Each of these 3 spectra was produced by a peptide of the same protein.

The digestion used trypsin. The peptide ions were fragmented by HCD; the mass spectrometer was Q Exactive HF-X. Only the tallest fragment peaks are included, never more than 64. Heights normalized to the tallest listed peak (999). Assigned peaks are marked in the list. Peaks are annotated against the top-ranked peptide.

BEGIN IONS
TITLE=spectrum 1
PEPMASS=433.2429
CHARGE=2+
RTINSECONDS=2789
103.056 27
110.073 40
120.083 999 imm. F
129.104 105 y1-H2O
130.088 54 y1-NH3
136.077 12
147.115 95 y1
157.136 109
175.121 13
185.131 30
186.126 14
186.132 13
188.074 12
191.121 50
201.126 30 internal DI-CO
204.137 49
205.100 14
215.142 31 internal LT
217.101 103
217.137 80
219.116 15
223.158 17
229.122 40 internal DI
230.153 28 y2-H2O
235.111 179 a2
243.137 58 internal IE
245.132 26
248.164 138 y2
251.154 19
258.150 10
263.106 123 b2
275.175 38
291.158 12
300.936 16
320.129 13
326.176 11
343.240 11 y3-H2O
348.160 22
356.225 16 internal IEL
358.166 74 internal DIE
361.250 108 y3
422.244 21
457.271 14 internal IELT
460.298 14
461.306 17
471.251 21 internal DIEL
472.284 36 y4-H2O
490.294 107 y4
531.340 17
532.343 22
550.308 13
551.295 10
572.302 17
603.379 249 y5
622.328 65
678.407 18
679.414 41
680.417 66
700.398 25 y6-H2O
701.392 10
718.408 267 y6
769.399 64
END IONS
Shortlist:
- FDIELTK, probability 0.99

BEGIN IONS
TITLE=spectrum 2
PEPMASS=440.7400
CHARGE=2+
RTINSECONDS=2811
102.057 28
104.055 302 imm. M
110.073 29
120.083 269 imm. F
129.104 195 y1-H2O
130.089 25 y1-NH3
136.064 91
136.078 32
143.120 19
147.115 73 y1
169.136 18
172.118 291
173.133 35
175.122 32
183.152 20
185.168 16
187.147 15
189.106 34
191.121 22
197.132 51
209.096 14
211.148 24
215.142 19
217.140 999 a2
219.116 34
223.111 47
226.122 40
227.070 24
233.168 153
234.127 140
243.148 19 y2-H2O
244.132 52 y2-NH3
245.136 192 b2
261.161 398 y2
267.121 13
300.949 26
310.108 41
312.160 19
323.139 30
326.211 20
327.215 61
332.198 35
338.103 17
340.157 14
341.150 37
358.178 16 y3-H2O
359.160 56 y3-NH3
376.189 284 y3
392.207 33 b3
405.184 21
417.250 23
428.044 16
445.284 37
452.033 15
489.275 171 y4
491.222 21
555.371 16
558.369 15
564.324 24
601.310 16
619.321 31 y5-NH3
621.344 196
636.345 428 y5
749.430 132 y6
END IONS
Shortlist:
- MLFIDNK, probability 0.99

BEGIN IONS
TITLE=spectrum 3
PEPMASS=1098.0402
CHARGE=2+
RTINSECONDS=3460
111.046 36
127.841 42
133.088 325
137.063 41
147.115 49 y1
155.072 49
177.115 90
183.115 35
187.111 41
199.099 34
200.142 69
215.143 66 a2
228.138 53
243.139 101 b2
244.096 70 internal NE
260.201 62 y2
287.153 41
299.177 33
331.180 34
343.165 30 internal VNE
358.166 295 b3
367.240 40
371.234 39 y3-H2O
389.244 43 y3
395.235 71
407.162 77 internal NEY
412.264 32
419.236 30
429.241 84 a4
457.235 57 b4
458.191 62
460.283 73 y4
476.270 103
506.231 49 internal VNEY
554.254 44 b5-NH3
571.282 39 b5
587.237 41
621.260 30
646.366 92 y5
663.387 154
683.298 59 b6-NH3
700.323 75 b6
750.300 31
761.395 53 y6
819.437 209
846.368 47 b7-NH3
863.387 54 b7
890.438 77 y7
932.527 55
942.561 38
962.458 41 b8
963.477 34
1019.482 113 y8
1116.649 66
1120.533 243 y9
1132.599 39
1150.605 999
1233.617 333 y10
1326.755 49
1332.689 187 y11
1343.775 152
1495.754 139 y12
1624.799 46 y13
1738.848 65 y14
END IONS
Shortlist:
- IEDVNEYVLTEEDWAEIK, probability 0.99

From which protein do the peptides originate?
lipoate--protein ligase (lplJ, A0A1D2LUD1, Brochothrix thermosphacta).

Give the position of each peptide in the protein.
MLFIDNK (1-7), IEDVNEYVLTEEDWAEIK (212-229), FDIELTK (249-255).

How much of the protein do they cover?
The sequence coverage is 32 of 331 residues, equal to 10%.